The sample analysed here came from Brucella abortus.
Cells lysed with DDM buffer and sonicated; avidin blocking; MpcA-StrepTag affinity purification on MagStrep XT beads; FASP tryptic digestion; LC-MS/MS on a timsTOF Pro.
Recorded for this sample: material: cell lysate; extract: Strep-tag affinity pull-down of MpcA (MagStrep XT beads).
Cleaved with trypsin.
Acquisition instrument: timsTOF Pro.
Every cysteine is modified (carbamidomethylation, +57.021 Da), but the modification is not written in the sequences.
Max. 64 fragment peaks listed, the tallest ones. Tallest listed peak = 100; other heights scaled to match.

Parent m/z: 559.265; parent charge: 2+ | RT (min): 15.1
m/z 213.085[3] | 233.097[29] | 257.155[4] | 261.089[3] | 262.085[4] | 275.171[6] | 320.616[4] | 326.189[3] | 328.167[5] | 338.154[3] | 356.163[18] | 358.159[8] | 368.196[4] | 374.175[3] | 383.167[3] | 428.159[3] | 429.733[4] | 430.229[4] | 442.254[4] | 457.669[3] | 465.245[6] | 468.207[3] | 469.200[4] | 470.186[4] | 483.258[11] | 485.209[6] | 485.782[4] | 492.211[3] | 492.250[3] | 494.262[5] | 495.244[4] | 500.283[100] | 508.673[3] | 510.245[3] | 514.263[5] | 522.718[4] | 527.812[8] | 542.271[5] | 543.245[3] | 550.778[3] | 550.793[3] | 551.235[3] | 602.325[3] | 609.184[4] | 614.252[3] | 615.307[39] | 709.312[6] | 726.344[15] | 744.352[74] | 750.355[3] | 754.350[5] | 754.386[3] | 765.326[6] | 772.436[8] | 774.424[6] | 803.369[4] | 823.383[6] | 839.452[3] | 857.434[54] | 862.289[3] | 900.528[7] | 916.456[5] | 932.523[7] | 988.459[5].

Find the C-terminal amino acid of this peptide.
It is lysine (K).

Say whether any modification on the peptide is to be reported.
No modifications to list.

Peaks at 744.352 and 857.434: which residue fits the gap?
A difference of 113.082 is observed; it matches leucine or isoleucine (L/I), residue mass 113.084.

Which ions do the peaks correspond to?
| m/z | ion |
|---|---|
| 275.171 | y2 +QK |
| 500.283 | y4 +PQ |
| 615.307 | y5 +D |
| 744.352 | y6 +E |
| 857.434 | y7 +I |
| 261.089 | b2 +EM |
| 374.175 | b3 +I |
| 483.258 | y4-NH3 |
| 726.344 | y6-H2O |
| 356.163 | b3-H2O |
| 485.209 | b4-H2O |
| 233.097 | a2 |
| 213.085 | internal DP |
| 358.159 | internal IED |
| 469.200 | internal DPQQ |
| 470.186 | internal EDPQ |

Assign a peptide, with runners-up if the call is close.
EMIEDPQQK
Posterior probability: 99%
Also possible: none close

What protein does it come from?
Citrate synthase (gltA, Q57CZ1), residues 399 to 407.

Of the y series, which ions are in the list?
y2, y4, y5, y6 and y7.